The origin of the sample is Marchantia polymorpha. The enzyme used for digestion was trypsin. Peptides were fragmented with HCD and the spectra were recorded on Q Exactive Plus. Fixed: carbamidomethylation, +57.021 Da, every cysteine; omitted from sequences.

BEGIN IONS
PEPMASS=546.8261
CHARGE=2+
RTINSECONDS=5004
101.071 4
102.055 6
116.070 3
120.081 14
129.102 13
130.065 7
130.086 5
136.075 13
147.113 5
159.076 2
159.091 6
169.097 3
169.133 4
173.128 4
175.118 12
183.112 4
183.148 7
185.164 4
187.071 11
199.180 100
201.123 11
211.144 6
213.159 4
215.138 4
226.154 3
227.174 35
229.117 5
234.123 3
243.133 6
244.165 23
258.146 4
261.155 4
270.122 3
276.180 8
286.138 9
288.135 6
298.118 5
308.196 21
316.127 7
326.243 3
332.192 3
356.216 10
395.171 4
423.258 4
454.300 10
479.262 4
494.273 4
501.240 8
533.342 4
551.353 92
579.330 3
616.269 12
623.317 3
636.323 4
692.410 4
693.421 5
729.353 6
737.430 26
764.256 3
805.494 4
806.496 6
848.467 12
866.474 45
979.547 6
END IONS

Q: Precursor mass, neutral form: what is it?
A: By the relation M = (m/z − 1.00728) × 2, M is 1091.638 Da.

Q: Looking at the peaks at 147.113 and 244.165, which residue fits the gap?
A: Taking the difference yields 97.052, in agreement with proline (P), residue mass 97.053.

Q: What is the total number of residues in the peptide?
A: It has 9 residues.

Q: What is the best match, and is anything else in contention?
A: LIEWPPLPK (prob. 0.99)

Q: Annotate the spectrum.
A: 102.055: immonium E, 129.102: y1-H2O, 130.086: y1-NH3, 147.113: y1, 159.091: immonium W, 183.148: internal PL-CO, 199.180: a2, 211.144: internal PL, 215.138: internal IE-CO, 226.154: y2-H2O, 227.174: b2, 243.133: internal IE, 244.165: y2, 276.180: y5^2+, 288.135: internal EW-CO, 298.118: internal EW-H2O, 308.196: internal PPL, 316.127: internal EW, 356.216: b3, 454.300: y4, 494.273: internal WPPL, 551.353: y5, 737.430: y6, 848.467: y7-H2O, 866.474: y7

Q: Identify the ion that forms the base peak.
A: Peak m/z 199.180 -> a2: the first 2 residues (LI), charge 1+, minus CO.

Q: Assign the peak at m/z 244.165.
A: The identity of the m/z 244.165 peak is y2: the last 2 residues (PK), charge 1+.

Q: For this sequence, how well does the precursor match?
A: The computed m/z is 546.8262; the error is therefore -0.2 ppm.